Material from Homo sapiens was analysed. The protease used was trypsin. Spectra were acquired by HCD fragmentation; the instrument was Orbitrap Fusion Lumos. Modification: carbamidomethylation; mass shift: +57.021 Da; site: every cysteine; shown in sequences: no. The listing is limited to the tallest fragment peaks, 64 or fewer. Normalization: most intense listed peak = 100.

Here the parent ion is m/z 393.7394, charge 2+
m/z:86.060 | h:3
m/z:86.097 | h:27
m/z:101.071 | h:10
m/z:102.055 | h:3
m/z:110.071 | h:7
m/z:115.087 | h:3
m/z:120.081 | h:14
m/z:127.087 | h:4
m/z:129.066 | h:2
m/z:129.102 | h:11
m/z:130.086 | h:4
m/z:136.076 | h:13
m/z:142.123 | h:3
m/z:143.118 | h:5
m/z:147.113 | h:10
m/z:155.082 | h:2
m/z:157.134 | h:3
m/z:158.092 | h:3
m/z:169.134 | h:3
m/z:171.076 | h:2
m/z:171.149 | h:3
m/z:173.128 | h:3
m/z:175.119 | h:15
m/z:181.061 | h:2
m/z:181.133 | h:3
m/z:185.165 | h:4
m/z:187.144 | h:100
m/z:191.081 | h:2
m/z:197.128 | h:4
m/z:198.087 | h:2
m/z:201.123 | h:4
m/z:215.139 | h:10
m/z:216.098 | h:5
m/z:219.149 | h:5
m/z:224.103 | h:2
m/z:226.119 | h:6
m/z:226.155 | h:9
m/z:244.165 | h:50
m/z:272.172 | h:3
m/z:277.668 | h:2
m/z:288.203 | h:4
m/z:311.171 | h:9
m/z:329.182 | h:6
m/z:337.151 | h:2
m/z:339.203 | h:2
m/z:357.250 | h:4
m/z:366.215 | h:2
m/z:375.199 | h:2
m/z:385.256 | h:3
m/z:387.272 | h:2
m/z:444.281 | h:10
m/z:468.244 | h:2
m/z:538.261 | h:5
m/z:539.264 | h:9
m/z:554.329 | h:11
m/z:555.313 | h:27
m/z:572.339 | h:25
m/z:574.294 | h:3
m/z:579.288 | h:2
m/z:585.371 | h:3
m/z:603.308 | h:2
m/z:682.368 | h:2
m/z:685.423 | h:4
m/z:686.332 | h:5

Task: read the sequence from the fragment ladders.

Converting the precursor at m/z 393.7394 (2+) to neutral mass gives 785.464 Da.

y ladder, read from the C-terminal end, beginning with water plus a proton (19.018):
y1 147.113: +128.095 = K
y2 244.165: +97.052 = P
y3 357.250: +113.085 = L/I
y4 444.281: +87.031 = S
y5 572.339: +128.058 = Q
y6 685.423: +113.084 = L/I
Delta mass, final y ion to intact peptide (MH+): 101.05 = T

The peptide that matches is TIQSLPK, with a calculated mass of 785.465 Da. The ladders do not distinguish L from I.

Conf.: confident, 99%
Marked peaks:
147.11: y1
244.17: y2
357.25: y3
444.28: y4
572.34: y5
685.42: y6
215.14: b2
129.10: y1-H2O
130.09: y1-NH3
226.16: y2-H2O
554.33: y5-H2O
555.31: y5-NH3
277.67: y5-H2O^2+
197.13: b2-H2O
187.14: a2
173.13: int(SL-CO)
198.09: int(QS-H2O)
201.12: int(SL)
216.10: int(QS)
311.17: int(IQS-H2O)
329.18: int(IQS)
86.10: imm. L/I
101.07: imm. Q